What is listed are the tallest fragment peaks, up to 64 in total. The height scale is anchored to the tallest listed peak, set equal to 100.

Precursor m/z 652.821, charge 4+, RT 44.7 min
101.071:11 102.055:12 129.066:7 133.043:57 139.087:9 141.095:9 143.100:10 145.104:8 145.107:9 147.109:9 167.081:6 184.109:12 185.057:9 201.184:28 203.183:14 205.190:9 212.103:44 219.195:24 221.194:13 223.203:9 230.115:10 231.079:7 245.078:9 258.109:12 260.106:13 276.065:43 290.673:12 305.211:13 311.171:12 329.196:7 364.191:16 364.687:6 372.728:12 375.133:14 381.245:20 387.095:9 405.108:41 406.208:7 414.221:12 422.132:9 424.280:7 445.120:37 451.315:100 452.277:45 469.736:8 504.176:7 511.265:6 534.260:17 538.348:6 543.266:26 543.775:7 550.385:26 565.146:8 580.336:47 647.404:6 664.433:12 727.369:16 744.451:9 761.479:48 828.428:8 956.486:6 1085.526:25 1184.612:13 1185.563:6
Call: (itraq8)-FQM(ox)TQEVVC(cam)DEC(cam)PNVK(itraq8) (secure)
Modifications: an iTRAQ 8-plex tag on the N-terminus, oxidation on M3, carbamidomethylation on C9, carbamidomethylation on C12 and an iTRAQ 8-plex tag on K16
Intensity explained: 54%
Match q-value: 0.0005
Source protein: DnaJ homolog subfamily B member 11 (Dnajb11, Q6TUG0)
Residues: 185-200
Stretches of unproven order: V8-C12
Annotation: 451.315: y(1) | 550.385: y(2) | 664.433: y(3) | 761.479: y(4) | 381.245: y(4)^2 | 452.277: b(1) | 580.336: b(2) | 727.369: b(3) | 828.428: b(4) | 956.486: b(5) | 1085.526: b(6) | 1184.612: b(7) | 647.404: y(3)-NH3 | 744.451: y(4)-NH3 | 372.728: y(4)-NH3^2 | 424.280: a(1) | 311.171: int PNV | 375.133: int VC(cam)D | 387.095: int C(cam)DE-H2O | 405.108: int C(cam)DE | 504.176: int VC(cam)DE | 565.146: int C(cam)DEC(cam) | 101.071: immonium Q | 102.055: immonium E | 133.043: immonium C(cam) | 305.211: tag ion

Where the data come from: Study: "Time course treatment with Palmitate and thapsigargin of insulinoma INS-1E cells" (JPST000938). Species: Rattus rattus. Sample conditions: material: INS-1E insulinoma cells; strain: INS-1E. Proteins were subjected to digestion with trypsin. For these measurements the instrument was LTQ Orbitrap Velos and fragmentation was done by HCD.